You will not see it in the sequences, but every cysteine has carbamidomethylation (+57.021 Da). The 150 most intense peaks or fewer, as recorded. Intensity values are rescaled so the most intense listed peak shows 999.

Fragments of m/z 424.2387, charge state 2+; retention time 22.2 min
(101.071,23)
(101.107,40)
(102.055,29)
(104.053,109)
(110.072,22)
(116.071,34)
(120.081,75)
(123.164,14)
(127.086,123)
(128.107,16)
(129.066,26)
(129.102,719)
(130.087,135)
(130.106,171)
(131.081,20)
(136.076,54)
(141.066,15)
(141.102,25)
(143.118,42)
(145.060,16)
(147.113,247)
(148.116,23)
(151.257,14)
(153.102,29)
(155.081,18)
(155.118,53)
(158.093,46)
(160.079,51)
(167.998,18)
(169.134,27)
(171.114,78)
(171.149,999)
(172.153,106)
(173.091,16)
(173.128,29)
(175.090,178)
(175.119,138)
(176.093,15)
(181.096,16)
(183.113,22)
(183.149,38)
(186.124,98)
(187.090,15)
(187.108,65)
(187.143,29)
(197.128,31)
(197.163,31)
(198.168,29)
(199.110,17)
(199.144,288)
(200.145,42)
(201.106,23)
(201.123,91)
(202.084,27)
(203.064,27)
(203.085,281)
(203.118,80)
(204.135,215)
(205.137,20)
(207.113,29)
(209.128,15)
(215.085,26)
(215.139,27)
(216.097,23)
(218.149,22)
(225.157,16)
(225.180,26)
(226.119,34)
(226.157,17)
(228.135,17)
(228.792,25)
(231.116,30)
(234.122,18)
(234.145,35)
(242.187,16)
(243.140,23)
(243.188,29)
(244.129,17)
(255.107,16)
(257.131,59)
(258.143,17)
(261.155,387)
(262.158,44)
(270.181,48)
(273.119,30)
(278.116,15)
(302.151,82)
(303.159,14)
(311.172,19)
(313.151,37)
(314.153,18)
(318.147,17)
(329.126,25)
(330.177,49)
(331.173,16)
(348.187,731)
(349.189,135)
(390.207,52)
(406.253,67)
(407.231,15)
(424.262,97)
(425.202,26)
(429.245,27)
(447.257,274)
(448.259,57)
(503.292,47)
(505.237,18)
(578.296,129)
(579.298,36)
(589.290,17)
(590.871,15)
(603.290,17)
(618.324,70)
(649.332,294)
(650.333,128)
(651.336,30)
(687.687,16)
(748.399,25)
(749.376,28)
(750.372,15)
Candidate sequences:
1. VVAMVSGGK (99%)
Molecular formula: C36H66N10O11S | Share of listed intensity explained: 72% | Bonds covered: 8 of 8 | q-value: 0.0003 | Protein: Diphthine--ammonia ligase (Dph6, Q8MRI4) | Protein's organism: Drosophila melanogaster
Assigned peaks:
y1: 147.113
y2: 204.135
y3: 261.155
y4: 348.187
y5: 447.257
y6: 578.296
y7: 649.332
y8: 748.399
b2: 199.144
b3: 270.181
y1-H2O: 129.102
y1-NH3: 130.087
y2-H2O: 186.124
y2-NH3: 187.108
y3-NH3: 244.129
y4-H2O: 330.177
y5-H2O: 429.245
a2: 171.149
a3: 242.187
int. VA-CO: 143.118
int. SG: 145.060
int. VA: 171.114
int. AM-CO: 175.090
int. SGG: 202.084
int. AM: 203.085
int. MV: 231.116
int. VAM: 302.151
int. MVS: 318.147
imm(K): 101.107
imm(M): 104.053
y1-H2O M+1: 130.106
y1 M+1: 148.116
a2 M+1: 172.153
int. AM-CO M+1: 176.093
b2 M+1: 200.145
y2 M+1: 205.137
y3 M+1: 262.158
y4 M+1: 349.189
y5 M+1: 448.259
y6 M+1: 579.298
y7 M+1: 650.333
y7 M+2: 651.336

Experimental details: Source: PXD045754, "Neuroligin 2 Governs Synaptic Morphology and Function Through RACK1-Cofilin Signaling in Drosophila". Source organism: Drosophila melanogaster. Sample conditions: extract: affinity pull-down. Protease for the digest: trypsin. Fragmentation: HCD; instrument: Q Exactive.